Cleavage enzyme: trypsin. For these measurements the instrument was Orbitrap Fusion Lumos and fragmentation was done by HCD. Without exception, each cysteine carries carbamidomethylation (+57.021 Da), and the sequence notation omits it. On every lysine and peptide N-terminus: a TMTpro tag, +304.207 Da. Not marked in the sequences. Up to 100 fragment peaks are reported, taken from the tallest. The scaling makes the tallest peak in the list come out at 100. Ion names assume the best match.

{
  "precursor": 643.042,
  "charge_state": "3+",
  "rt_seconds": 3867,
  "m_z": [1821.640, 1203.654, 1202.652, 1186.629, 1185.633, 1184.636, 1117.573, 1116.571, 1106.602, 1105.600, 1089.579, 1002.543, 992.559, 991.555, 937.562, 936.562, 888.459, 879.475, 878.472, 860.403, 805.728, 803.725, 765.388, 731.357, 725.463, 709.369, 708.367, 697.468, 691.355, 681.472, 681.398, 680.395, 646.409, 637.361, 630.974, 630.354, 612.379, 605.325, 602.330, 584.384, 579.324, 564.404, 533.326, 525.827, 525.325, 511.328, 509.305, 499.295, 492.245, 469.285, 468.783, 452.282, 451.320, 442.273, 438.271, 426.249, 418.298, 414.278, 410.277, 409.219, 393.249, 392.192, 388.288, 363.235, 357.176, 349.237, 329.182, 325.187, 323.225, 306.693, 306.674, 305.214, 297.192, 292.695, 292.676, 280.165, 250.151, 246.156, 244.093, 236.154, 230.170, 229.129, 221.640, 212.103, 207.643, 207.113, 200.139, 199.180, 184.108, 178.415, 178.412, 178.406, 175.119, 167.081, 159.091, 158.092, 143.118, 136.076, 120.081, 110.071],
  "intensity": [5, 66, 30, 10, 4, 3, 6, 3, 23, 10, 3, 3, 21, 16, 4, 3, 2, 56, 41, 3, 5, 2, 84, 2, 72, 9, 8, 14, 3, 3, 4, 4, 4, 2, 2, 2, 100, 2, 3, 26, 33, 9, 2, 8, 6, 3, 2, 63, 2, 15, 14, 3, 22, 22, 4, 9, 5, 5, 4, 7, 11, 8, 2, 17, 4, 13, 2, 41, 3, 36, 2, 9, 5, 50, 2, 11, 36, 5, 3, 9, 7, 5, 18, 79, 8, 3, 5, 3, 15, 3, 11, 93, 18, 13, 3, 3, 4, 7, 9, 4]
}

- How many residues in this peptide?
  15 residues long.

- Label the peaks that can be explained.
    175.12 y1
  246.16 y2
  409.22 y3
  579.32 y5
  708.37 y6
  765.39 y7
  878.47 y8
  991.56 y9
  1105.60 y10
  1202.65 y11
  442.27 b1
  221.64 b1(2+)
  499.30 b2
  250.15 b2(2+)
  612.38 b3
  306.69 b3(2+)
  725.46 b4
  363.24 b4(2+)
  936.56 b6
  468.78 b6(2+)
  525.33 b7(2+)
  158.09 y1-NH3
  229.13 y2-NH3
  392.19 y3-NH3
  1184.64 y11-H2O
  1185.63 y11-NH3
  414.28 a1
  584.38 a3
  697.47 a4
  637.36 precursor-NH3(3+)
  184.11 int PN-CO
  212.10 int PN
  244.09 int GEG
  325.19 int IPN
  357.18 int LGEG
  438.27 int LIPN
  110.07 immonium H
  136.08 immonium Y
  305.21 tag ion
  469.29 b6(2+)+i

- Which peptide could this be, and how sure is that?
  HGLIPNLLGEGIYAR
Assignment confidence: high

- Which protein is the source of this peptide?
  Glycogen debranching enzyme (AGL, P35573), residues 1133 to 1147.

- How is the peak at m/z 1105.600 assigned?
  The m/z 1105.600 peak is y10, meaning the last 10 residues (NLLGEGIYAR), charge 1+.